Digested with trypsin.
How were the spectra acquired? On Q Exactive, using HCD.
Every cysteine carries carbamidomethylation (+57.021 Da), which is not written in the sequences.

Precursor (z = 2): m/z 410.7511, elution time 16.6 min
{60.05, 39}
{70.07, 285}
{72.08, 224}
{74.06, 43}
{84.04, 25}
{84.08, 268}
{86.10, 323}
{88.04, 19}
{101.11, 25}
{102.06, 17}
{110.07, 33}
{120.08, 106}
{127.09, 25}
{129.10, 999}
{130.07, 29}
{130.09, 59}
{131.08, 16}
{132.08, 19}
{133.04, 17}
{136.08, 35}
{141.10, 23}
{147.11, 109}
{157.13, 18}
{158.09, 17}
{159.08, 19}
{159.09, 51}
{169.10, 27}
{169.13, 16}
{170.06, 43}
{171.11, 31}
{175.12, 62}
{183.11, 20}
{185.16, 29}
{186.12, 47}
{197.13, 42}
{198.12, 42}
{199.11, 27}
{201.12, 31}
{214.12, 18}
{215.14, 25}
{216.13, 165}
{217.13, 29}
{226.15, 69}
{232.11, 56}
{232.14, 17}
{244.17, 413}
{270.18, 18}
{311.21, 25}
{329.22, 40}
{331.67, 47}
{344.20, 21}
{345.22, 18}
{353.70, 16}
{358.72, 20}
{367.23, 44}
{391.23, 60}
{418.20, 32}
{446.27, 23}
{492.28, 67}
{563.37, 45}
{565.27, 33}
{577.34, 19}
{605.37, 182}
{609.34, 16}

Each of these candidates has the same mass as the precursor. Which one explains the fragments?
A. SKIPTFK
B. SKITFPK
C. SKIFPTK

Chosen: B (SKITFPK). Matched b and y ions: 6 for A, 9 for B and 6 for C.

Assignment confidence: almost certain
Fragment matches: 147.11 y1; 244.17 y2; 391.23 y3; 492.28 y4; 605.37 y5; 367.23 y6++; 216.13 b2; 329.22 b3; 577.34 b5; 129.10 y1-H2O; 130.09 y1-NH3; 226.15 y2-H2O; 358.72 y6-NH3++; 198.12 b2-H2O; 199.11 b2-NH3; 311.21 b3-H2O; 60.05 a1; 197.13 internal IT-H2O; 215.14 internal IT; 70.07 imm(P); 74.06 imm(T); 84.08 imm(K-NH3); 86.10 imm(L/I); 101.11 imm(K); 120.08 imm(F)